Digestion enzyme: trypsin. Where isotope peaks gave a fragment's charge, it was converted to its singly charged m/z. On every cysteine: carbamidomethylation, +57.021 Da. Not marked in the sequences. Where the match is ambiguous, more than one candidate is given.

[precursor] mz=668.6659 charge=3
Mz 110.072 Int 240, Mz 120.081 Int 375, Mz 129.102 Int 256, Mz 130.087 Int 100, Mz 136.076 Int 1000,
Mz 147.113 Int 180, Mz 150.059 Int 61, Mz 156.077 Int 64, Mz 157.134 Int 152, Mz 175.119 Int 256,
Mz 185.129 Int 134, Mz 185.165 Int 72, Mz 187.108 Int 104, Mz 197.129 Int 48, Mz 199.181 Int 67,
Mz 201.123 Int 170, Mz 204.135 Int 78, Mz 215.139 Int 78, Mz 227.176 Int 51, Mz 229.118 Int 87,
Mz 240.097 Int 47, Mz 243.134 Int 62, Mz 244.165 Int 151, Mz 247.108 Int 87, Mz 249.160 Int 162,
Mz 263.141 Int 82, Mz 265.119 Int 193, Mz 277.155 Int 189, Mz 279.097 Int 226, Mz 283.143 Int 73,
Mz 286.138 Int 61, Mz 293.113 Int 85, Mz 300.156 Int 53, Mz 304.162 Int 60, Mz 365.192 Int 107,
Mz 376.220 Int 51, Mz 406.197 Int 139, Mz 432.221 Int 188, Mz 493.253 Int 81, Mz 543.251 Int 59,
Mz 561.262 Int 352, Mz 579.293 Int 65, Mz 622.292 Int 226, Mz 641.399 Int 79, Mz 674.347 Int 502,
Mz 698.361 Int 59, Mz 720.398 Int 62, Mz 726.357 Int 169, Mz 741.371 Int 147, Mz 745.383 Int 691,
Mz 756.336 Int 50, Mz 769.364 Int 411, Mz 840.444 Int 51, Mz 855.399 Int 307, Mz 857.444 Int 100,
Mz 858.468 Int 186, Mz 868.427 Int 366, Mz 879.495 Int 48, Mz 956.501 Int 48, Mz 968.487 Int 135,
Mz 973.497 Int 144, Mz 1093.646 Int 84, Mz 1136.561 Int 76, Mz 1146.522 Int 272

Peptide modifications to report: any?
No, none.

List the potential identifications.
NLHQEFVYDIALEQER, probability 99%

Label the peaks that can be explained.
175.12: y1
304.16: y2
432.22: y3
561.26: y4
674.35: y5
745.38: y6
858.47: y7
973.50: y8
1136.56: y9
365.19: b3
493.25: b4
622.29: b5
769.36: b6
868.43: b7
1146.52: b9
543.25: y4-H2O
741.37: a6
157.13: IA-CO internal
185.13: IA internal
201.12: DI-CO internal
215.14: LE-CO internal
229.12: DI internal
243.13: LE internal
263.14: VY internal
279.10: YD internal
300.16: DIA internal
110.07: immonium H
120.08: immonium F
136.08: immonium Y